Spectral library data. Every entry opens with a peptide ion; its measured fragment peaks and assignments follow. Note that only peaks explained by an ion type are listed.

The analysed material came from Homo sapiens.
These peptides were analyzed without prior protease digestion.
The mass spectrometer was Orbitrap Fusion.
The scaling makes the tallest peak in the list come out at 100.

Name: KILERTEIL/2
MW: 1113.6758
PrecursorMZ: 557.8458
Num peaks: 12
84.081 7 immonium K-NH3
86.097 3 immonium L/I
631.383 1 y5
742.416 2 y6-H2O
760.427 3 y6
853.484 1 b7-NH3
870.511 3 b7
873.512 14 y7
955.602 2 a8
983.596 3 b8
986.596 8 y8
1114.694 100 parent
Probability correct: 85%
Close rivals: KLLELRTEI, 15%

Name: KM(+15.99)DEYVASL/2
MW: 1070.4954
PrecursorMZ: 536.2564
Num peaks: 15
84.081 29 immonium K-NH3
86.097 61 immonium L/I
132.103 40 y1
136.076 20 immonium Y
201.125 9 y2-H2O
219.135 63 y2
290.173 10 y3
461.706 8 b8-H2O(2+)
555.179 8 internal-M(+15.99)DEY
683.276 32 b5
782.346 64 b6
789.383 9 b7-CH4SO
853.383 100 b7
922.409 11 b8-H2O
940.415 96 b8
Probability correct: 98%

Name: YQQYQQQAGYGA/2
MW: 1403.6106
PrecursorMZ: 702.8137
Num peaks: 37
101.071 9 immonium Q
129.066 4 y2-H2O
136.075 82 immonium Y
147.076 15 y2
193.097 16 internal-GY-CO
221.092 12 internal-GY
257.125 11 internal-QQ
264.135 5 a2
274.119 2 b2-H2O
275.102 6 b2-NH3
278.113 2 internal-GYG
292.129 36 b2
310.140 15 y3
349.150 6 y4-H2O
367.162 15 y4
385.184 3 internal-QQQ
402.178 4 b3-H2O
403.162 12 b3-NH3
420.188 38 b3
438.199 15 y5
566.258 16 y6
583.252 22 b4
693.806 14 parent-H2O(2+)
694.310 31 y7
711.309 33 b5
822.372 9 y8
839.369 25 b6
950.401 3 b7-NH3
967.428 33 b7
985.440 4 y9
1021.437 4 b8-NH3
1038.465 42 b8
1078.460 17 b9-NH3
1095.485 100 b9
1230.555 26 a10
1258.549 78 b10
1315.574 30 b11
Probability correct: 99%

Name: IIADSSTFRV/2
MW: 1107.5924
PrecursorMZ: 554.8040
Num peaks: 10
86.097 88 immonium L/I
120.082 7 immonium F
199.183 26 a2
227.178 16 b2
609.343 4 y5
696.375 19 y6
811.403 17 y7
882.441 100 y8
991.529 6 b9
995.525 9 y9
Probability correct: 99%